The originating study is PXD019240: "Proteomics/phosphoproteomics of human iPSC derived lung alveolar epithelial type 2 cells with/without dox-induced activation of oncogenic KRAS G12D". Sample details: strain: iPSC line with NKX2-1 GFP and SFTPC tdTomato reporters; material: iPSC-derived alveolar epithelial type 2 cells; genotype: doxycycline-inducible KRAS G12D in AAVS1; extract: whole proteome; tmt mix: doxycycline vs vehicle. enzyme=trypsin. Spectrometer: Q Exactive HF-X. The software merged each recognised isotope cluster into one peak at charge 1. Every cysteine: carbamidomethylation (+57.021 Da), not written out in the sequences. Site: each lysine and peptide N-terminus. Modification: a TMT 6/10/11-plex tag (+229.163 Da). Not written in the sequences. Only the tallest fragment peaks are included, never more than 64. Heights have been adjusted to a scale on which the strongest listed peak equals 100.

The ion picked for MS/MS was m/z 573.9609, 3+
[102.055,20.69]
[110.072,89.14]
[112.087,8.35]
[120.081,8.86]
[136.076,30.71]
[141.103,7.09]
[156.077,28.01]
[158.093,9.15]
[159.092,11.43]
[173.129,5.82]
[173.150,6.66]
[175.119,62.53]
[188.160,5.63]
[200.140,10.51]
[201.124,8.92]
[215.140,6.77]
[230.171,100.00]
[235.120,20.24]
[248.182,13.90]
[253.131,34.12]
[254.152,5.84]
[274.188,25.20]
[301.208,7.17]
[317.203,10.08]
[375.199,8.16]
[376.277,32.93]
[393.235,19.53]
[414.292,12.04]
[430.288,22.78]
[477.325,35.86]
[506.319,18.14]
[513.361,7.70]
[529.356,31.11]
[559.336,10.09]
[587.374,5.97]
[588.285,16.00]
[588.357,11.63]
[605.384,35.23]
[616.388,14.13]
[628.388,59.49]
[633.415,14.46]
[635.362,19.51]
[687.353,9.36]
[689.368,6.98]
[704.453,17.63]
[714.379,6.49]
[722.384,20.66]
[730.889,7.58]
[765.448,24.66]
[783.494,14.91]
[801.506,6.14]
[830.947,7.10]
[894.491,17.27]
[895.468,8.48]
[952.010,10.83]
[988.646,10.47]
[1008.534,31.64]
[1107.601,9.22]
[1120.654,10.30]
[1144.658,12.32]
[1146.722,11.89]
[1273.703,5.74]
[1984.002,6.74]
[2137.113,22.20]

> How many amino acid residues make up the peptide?
Residue count: 13.

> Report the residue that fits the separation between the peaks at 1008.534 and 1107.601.
The distance between the peaks is 99.067, which fits the residue mass of valine (V), 99.068.

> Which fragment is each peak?
y(1) +H: 156.077
y(2) +P: 253.131
b(1) +A: 301.208
b(2) +L: 414.292
b(3) +V: 513.361
b(4) +D: 628.388
b(5) +H: 765.448
b(6) +E: 894.491
b(7) +N: 1008.534
b(8) +V: 1107.601
y(2)-18: 235.120
imm E: 102.055
imm H: 110.072
cleaved tag: 230.171

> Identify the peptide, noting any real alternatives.
- ALVDHENVISCPH (confidence 0.99)

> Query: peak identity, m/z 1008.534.
The annotation at m/z 1008.534 is b(7), which stands for the first 7 residues (ALVDHEN), charge 1+.

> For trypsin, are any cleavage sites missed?
Count: 0.

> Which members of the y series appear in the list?
y1 and y2.